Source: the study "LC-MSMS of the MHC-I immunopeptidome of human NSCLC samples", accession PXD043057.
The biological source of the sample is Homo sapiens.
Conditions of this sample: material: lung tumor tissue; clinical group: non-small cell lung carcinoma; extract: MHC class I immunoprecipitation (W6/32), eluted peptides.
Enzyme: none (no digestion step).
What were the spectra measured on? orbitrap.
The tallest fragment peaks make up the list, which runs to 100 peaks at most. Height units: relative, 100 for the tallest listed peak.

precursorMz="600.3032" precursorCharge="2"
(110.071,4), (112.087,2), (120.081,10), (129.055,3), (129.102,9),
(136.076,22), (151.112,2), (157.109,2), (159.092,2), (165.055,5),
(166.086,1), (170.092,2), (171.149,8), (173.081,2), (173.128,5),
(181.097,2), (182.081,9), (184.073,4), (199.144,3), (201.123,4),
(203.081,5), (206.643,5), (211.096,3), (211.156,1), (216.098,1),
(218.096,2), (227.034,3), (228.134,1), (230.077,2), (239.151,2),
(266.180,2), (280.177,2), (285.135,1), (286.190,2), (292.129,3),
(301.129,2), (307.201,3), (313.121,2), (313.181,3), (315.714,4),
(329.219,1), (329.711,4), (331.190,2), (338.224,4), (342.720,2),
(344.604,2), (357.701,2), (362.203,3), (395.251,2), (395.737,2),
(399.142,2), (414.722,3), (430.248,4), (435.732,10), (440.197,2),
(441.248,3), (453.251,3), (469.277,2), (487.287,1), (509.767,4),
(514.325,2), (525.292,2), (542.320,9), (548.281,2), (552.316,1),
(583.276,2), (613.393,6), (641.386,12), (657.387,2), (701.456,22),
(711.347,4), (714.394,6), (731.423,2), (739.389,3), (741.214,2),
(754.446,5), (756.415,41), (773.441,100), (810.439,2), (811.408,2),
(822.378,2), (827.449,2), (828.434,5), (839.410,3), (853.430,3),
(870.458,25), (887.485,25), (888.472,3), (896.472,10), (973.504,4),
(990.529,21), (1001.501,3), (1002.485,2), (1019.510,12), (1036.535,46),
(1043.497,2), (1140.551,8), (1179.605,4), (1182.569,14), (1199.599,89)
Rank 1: RVRFVDNMY - high
Chemical formula: C53H82N16O14S; Precursor error: +0.1 ppm; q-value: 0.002; From protein: G-patch domain and KOW motifs-containing protein (GPKOW, Q92917); Protein positions: 363-371; Species: Homo sapiens; Measured neutral mass: 1198.592 Da
Identified fragments: 112.087 [imm(R-NH3)], 120.081 [imm(F)], 136.076 [imm(Y)], 182.081 [y(1)], 239.151 [b(2)-NH3], 280.177 [b(4) 2+], 313.121 [y(2)], 329.711 [b(5) 2+], 395.251 [b(3)-NH3], 435.732 [b(7)-NH3 2+], 509.767 [b(8) 2+], 542.320 [b(4)-NH3], 641.386 [b(5)-NH3], 756.415 [b(6)-NH3], 773.441 [b(6)], 870.458 [b(7)-NH3], 887.485 [b(7)], 1001.501 [b(8)-NH3], 1043.497 [y(8)], 1199.599 [p]